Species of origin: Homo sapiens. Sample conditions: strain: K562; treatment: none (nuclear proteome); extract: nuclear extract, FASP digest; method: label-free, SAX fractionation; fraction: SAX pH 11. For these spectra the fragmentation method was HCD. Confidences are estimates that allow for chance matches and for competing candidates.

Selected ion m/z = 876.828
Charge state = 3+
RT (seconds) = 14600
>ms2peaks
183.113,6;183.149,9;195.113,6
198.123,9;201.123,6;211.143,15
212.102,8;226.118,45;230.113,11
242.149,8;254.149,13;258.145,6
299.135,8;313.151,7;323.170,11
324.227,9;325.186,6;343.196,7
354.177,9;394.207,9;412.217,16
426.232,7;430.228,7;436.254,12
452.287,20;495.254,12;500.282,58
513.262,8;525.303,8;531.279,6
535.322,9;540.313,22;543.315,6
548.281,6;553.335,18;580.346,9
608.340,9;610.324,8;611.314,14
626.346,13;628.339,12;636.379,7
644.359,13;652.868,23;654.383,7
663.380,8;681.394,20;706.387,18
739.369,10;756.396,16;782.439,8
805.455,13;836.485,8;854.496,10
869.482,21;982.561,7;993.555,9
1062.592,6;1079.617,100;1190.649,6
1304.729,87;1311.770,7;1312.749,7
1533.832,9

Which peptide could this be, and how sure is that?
{"ISAASITPLLQTQPQPLLQQPQQK": "very strong"}

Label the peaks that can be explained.
183.113,b2-18
183.149,int(PL-28)
198.123,int(QP-28)
201.123,b2
211.143,int(PL)
212.102,int(QT-18)
226.118,int(QP)
230.113,int(QT)
242.149,int(LQ)
254.149,b3-18
258.145,y2-17
323.170,int(PQP)
324.227,int(PLL)
325.186,b4-18
343.196,b4
354.177,int(QPQ)
412.217,b5-18
430.228,b5
436.254,int(PQPL)
452.287,int(PLLQ)
500.282,y4
525.303,b6-18
540.313,y9^2+
543.315,b6
553.335,int(PLLQT)
580.346,int(PLLQQ)
611.314,y5-17
626.346,b7-18
628.339,y5
644.359,b7
652.868,y11^2+
681.394,int(PLLQTQ)
739.369,y6-17
756.396,y6
836.485,b9-18
854.496,b9
869.482,y7
982.561,y8
1062.592,y9-17
1079.617,y9
1190.649,y10-17
1304.729,y11
1533.832,y13

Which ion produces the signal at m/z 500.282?
At m/z 500.282 the ion is y4, which denotes the last 4 residues (PQQK), charge 1+.

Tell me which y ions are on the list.
y4, y5, y6, y7, y8, y9, y11 and y13.

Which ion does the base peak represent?
The annotation at m/z 1079.617 is y9, which stands for the last 9 residues (PLLQQPQQK), charge 1+.

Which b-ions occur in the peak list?
b2, b4, b5, b6, b7 and b9.